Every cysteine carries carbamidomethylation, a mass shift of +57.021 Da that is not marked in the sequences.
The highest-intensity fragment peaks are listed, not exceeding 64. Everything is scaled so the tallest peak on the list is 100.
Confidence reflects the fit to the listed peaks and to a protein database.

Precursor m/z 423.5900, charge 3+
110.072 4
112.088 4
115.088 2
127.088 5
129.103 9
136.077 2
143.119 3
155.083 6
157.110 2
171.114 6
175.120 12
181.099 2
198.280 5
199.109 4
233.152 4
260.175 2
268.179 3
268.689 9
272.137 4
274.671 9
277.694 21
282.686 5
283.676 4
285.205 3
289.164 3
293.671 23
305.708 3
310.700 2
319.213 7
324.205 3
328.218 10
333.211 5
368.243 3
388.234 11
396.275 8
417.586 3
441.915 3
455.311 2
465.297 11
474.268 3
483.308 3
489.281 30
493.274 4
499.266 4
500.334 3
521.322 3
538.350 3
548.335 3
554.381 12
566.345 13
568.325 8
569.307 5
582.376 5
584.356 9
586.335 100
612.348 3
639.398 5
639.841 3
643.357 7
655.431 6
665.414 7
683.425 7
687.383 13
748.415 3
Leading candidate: RKPTVTPTVNR (prob. 99%)
Chemical formula: C54H97N19O16; Precursor mass error: +9.5 ppm; Share of listed intensity explained: 62%; Source protein: Ubiquitin carboxyl-terminal hydrolase 8 (USP8, P40818); Precursor neutral mass: 1267.748 Da; Residues whose order the peaks leave open: R1-K2, P3-T4
Explained peaks: y1 +R = 175.120; y2 +N = 289.164; y3 +V = 388.234; y4 +T = 489.281; y5 +P = 586.335; y5++ = 293.671; y6 +T = 687.383; b2 +RK = 285.205; b4 +PT = 483.308; b5 +V = 582.376; b6 +T = 683.425; y1-H2O = 157.110; y2-NH3 = 272.137; y5-H2O = 568.325; y5-NH3 = 569.307; b2-NH3 = 268.179; b4-H2O = 465.297; b4-H2O++ = 233.152; b5-H2O++ = 282.686; b6-H2O = 665.414; b6-H2O++ = 333.211; a4 = 455.311; a5 = 554.381; a6 = 655.431; precursor-H2O+++ = 417.586; internal PT-CO = 171.114; internal PT-H2O = 181.099; internal PT = 199.109; imm R-NH3 = 112.088

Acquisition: The sample is from Homo sapiens. Experimental condition: strain: HEK293; material: cells; fraction: 04. Cleaved with trypsin. Fragmentation technique: HCD.